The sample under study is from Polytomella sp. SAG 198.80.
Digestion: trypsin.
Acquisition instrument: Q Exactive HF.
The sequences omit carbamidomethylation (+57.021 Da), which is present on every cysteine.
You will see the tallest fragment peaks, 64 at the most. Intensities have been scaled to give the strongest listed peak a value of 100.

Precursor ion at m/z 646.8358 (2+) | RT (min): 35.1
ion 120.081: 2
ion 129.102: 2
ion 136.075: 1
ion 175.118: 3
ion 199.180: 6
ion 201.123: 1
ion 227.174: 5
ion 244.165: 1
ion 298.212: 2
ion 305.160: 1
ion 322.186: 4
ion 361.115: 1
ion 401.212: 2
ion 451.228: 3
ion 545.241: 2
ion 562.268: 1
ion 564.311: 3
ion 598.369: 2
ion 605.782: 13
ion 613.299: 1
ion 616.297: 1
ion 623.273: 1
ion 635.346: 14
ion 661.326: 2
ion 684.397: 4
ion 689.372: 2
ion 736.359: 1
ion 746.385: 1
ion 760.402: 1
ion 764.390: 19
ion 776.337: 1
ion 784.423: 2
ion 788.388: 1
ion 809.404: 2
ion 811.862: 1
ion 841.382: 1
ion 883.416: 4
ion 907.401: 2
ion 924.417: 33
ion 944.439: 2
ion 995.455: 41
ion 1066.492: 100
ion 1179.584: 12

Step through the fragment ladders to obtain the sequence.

The precursor at m/z 646.8358 with charge 2+ has a neutral mass of 1291.657 Da.

For the y series, read from the C-terminus and start from water plus a proton (19.018):
y1 175.118: +156.100 = R
y2 322.186: +147.068 = F
y3 451.228: +129.042 = E
y4 564.311: +113.083 = L/I
y5 635.346: +71.035 = A
y6 764.390: +129.044 = E
y7 924.417: +160.027 = C(+57.02)
y8 995.455: +71.038 = A
y9 1066.492: +71.037 = A
y10 1179.584: +113.092 = L/I
Step from the final y ion to the whole peptide (MH+): 113.08 = L/I

b series, read from the N-terminus, beginning at a proton (1.007):
b2 227.174: +226.167 = a gap consistent with L/I + L/I
b3 298.212: +71.038 = A

Spectrum assigned to ILAACEALEFR (calc. 1291.659 Da). The steps do not tell L from I, so the letters chosen there are not shown by the ladders.

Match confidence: confident
Peaks accounted for:
y9 1066.492
y8 995.455
y7 924.417
y6 764.390
y5 635.346
y10 1179.584
a2 199.180
b2 227.174
y2 322.186
y4 564.311
y1 175.118
y3 451.228
imm. F 120.081
b3 298.212
y7-NH3 907.401
internal ACE 361.115
y2-NH3 305.160
y6-H2O 746.385